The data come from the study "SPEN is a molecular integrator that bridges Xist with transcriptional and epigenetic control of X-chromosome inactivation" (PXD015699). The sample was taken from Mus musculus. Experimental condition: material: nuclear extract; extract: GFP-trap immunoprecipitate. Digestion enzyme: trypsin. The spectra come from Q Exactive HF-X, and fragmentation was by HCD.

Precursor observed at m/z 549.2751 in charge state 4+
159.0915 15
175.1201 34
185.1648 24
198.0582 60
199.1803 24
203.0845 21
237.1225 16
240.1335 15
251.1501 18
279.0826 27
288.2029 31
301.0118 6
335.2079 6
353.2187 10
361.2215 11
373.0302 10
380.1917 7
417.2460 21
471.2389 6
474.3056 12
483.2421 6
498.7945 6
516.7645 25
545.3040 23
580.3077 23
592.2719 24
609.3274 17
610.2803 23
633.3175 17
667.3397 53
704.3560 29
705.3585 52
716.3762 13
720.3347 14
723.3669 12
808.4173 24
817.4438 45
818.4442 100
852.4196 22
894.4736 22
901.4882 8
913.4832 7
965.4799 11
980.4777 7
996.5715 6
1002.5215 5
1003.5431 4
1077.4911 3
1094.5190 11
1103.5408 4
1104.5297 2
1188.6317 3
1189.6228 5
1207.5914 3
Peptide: LHEETLTYLNQGQSYEIR (0.99)
Modifications: none
Precursor error: +0.5 ppm
Intensity explained: 34%
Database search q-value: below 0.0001
Protein: Transcription factor CP2-like protein 1 (Tfcp2l1, Q3UNW5)
Species: Mus musculus
Peak labels:
159.0915 15 = n/a
175.1201 34 = y(1)
185.1648 24 = n/a
198.0582 60 = n/a
199.1803 24 = n/a
203.0845 21 = n/a
237.1225 16 = n/a
240.1335 15 = n/a
251.1501 18 = b(2)
279.0826 27 = n/a
288.2029 31 = y(2)
301.0118 6 = n/a
335.2079 6 = n/a
353.2187 10 = n/a
361.2215 11 = n/a
373.0302 10 = n/a
380.1917 7 = b(3)
417.2460 21 = y(3)
471.2389 6 = n/a
474.3056 12 = n/a
483.2421 6 = n/a
498.7945 6 = n/a
516.7645 25 = n/a
545.3040 23 = n/a
580.3077 23 = y(4)
592.2719 24 = b(5)-H2O
609.3274 17 = n/a
610.2803 23 = b(5)
633.3175 17 = n/a
667.3397 53 = y(5)
704.3560 29 = n/a
705.3585 52 = b(6)-H2O
716.3762 13 = n/a
720.3347 14 = n/a
723.3669 12 = b(6)
808.4173 24 = n/a
817.4438 45 = n/a
818.4442 100 = n/a
852.4196 22 = y(7)
894.4736 22 = n/a
901.4882 8 = n/a
913.4832 7 = n/a
965.4799 11 = n/a
980.4777 7 = y(8)
996.5715 6 = n/a
1002.5215 5 = n/a
1003.5431 4 = n/a
1077.4911 3 = y(9)-NH3
1094.5190 11 = y(9)
1103.5408 4 = n/a
1104.5297 2 = n/a
1188.6317 3 = n/a
1189.6228 5 = n/a
1207.5914 3 = n/a
Probably co-isolated: M(+15.99)MLDDIVSR (2+), giving 279.0826: b(2), 361.2215: y(3), 474.3056: y(4), 704.3560: y(6), 817.4438: y(7)